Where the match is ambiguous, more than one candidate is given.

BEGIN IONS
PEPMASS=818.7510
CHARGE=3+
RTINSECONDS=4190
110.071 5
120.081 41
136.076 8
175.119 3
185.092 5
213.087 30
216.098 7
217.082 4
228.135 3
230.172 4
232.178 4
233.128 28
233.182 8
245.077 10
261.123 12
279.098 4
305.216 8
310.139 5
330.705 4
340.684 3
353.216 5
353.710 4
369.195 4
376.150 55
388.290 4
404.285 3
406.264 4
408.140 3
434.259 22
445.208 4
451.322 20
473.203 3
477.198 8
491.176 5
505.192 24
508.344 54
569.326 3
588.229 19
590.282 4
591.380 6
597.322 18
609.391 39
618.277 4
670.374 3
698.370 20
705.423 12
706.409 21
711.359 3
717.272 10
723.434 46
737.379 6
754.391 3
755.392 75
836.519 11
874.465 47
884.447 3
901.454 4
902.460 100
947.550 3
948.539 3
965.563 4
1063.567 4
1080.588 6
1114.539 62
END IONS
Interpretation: (tmtpro)-EYTGFPDPYDELNTGK(tmtpro) 99%
Chemical formula: C99[13C]14H166N20[15N]4O36; Calculated monoisotopic mass: 2453.2248 Da; Error: +2.6 ppm; Bonds covered: 13 of 15; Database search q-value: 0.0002; Protein match: Myoferlin (MYOF, Q9NZM1); Taxon: Homo sapiens; Measured neutral mass: 2453.231 Da; Stretches of unproven order: P6-D7, P8-Y9
Ions assigned:
- Imm-F, 120.081
- Imm-Y, 136.076
- int PD-CO, 185.092
- int PD, 213.087
- int NT, 216.098
- int DE-CO, 217.082
- int LN, 228.135
- int PY-CO, 233.128
- int DE, 245.077
- int PY, 261.123
- int YD, 279.098
- tag ion, 305.216
- int PDP, 310.139
- y(4)-H2O²⁺, 353.216
- y(4)-NH3²⁺, 353.710
- int DPY, 376.150
- a(1), 406.264
- int YDE, 408.140
- b(1), 434.259
- y(1), 451.322
- int PDPY, 473.203
- int DPYD, 491.176
- int PYDE, 505.192
- y(2), 508.344
- a(2), 569.326
- int PDPYD, 588.229
- y(3)-H2O, 591.380
- b(2), 597.322
- y(3), 609.391
- int PYDEL, 618.277
- a(3), 670.374
- b(3), 698.370
- y(4)-H2O, 705.423
- y(4)-NH3, 706.409
- int PDPYDE, 717.272
- y(4), 723.434
- b(4)-H2O, 737.379
- b(4), 755.392
- y(5), 836.519
- a(5), 874.465
- b(5)-H2O, 884.447
- b(5), 902.460
- y(6)-H2O, 947.550
- y(6)-NH3, 948.539
- y(6), 965.563
- y(7)-NH3, 1063.567
- y(7), 1080.588
- b(7), 1114.539

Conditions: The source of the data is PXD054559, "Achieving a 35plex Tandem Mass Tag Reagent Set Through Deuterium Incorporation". The sample material stems from Homo sapiens. Conditions of this sample: material: cells. Cleavage enzyme: trypsin. Fragmentation: HCD.